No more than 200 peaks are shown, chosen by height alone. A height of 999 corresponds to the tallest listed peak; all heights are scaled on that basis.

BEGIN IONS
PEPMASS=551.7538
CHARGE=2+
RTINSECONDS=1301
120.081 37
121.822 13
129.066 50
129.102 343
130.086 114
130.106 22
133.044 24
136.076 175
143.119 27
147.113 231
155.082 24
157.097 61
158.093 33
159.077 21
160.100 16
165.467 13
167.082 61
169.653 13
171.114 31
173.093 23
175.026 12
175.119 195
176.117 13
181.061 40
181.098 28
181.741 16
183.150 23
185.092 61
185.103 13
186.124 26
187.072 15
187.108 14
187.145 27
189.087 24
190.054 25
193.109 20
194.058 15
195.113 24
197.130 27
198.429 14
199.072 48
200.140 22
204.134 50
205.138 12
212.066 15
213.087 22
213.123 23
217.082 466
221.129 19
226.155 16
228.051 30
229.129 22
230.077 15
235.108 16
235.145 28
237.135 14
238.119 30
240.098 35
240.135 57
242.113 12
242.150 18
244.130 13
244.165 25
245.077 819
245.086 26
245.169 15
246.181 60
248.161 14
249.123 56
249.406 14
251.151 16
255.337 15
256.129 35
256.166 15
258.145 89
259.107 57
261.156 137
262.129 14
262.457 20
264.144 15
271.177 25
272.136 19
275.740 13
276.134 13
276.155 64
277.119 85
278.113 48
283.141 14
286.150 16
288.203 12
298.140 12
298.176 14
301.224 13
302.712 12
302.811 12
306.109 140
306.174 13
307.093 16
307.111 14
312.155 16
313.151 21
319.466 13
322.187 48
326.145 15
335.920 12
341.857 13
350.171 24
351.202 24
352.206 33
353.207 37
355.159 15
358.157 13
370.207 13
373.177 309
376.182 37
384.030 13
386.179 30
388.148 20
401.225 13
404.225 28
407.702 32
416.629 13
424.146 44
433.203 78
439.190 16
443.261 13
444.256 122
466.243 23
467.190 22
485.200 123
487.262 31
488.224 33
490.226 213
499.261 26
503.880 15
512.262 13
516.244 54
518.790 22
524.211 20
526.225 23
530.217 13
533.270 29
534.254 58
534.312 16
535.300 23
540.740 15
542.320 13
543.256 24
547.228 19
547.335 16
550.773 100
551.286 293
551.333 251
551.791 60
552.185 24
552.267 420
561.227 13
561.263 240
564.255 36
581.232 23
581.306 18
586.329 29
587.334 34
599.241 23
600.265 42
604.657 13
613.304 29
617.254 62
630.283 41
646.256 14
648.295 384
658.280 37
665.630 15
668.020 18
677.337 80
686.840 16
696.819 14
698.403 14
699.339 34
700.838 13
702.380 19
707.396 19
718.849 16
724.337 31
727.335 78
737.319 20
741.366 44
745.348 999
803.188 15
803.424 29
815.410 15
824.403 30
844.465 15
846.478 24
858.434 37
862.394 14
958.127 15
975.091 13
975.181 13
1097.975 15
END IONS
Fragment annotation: y1 at 147.113 | y2 at 204.134 | y3 at 261.156 | y4 at 376.182 | y5 at 433.203 | y6 at 490.226 | y7 at 561.263 | y8 at 648.295 | y9 at 745.348 | y9++ at 373.177 | y10 at 858.434 | b2 at 245.077 | b3 at 358.157 | y1-H2O at 129.102 | y1-NH3 at 130.086 | y2-H2O at 186.124 | y2-NH3 at 187.108 | y3-NH3 at 244.130 | y7-H2O at 543.256 | y8-H2O at 630.283 | a2 at 217.082 | internal AG at 129.066 | internal PS-CO at 157.097 | internal SA at 159.077 | internal PS-H2O at 167.082 | internal PS at 185.092 | internal GGD at 230.077 | internal PSA-H2O at 238.119 | internal PSA at 256.129 | internal LPS at 298.176 | internal PSAG at 313.151 | internal PSAGGD at 485.200 | y1-H2O isotope at 130.106 | y2 isotope at 205.138
Suggested sequence: DELPSAGGDGGK, 99%
PTMs: none
Theoretical neutral mass: 1101.4938 Da
Mass error: -0.7 ppm
Matched intensity: 48%
Taxon: Homo sapiens
Observed mass: 1101.493 Da

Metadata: Taxon: Homo sapiens. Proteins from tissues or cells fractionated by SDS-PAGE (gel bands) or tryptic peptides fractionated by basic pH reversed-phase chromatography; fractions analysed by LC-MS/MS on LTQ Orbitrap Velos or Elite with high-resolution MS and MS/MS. The sample: clinical group: histologically normal; time: fetal; material: gut; extract: basic reversed-phase peptide fractionation; method: basic reversed-phase fractionation, LTQ Orbitrap Elite; fraction: 05. The peptide ions were fragmented by HCD.